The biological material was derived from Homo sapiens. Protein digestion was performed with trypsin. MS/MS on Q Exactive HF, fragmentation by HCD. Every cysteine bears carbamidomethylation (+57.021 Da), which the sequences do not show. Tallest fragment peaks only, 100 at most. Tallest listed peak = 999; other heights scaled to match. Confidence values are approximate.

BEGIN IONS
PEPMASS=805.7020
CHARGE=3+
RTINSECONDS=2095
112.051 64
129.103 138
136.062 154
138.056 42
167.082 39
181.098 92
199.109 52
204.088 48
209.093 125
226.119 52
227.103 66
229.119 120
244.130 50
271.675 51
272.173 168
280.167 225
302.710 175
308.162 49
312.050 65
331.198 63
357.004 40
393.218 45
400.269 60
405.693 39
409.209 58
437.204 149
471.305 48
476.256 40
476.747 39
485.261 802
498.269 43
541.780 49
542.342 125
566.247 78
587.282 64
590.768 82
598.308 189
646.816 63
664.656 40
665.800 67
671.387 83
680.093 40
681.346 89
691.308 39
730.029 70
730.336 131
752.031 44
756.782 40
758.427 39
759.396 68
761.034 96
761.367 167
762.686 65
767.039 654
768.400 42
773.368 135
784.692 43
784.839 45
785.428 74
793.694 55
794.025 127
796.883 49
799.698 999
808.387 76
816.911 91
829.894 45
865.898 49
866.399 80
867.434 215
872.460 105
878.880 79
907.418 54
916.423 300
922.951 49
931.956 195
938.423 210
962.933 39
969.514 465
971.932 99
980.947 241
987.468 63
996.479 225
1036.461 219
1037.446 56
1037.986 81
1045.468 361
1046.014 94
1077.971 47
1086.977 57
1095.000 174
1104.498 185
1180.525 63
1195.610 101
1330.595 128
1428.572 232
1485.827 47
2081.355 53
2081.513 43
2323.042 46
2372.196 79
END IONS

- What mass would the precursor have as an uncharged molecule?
  M = (m/z − 1.00728) × 3 = 2414.084 Da.

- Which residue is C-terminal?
  Arginine (R)

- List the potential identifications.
  EPVEETDRPS(ph)PEPSNEAAKPR
Assignment confidence: 0.99
Other contenders: n/a

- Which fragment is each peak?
  199.11 -> a2; 209.09 -> b2-H2O; 227.10 -> b2; 229.12 -> internal VE; 271.68 -> y5++; 272.17 -> y2; 308.16 -> b3-H2O; 393.22 -> y7++; 400.27 -> y3; 437.20 -> b4-H2O; 471.31 -> y4; 476.26 -> y9-H2O++; 476.75 -> y9-NH3++; 485.26 -> y9++; 542.34 -> y5; 566.25 -> b5-H2O; 598.31 -> y11++; 671.39 -> y6; 681.35 -> y13-H3PO4++; 730.34 -> y13++; 759.40 -> y14-H3PO4++; 762.69 -> y20+++; 768.40 -> y7-NH3; 785.43 -> y7; 799.70 -> parent-H2O+++; 808.39 -> y14++; 816.91 -> y15-H3PO4++; 865.90 -> y15++; 866.40 -> y15++ isotope; 867.43 -> y16-H3PO4++; 872.46 -> y8; 907.42 -> y16-H2O++; 916.42 -> y16++; 931.96 -> y17-H3PO4++; 938.42 -> b8-H2O; 969.51 -> y9; 971.93 -> y17-H2O++; 980.95 -> y17++; 996.48 -> y18-H3PO4++; 1036.46 -> b9-NH3; 1045.47 -> y18++; 1046.01 -> y19-H3PO4++; 1095.00 -> y19++; 1195.61 -> y11; 1428.57 -> b12-H2O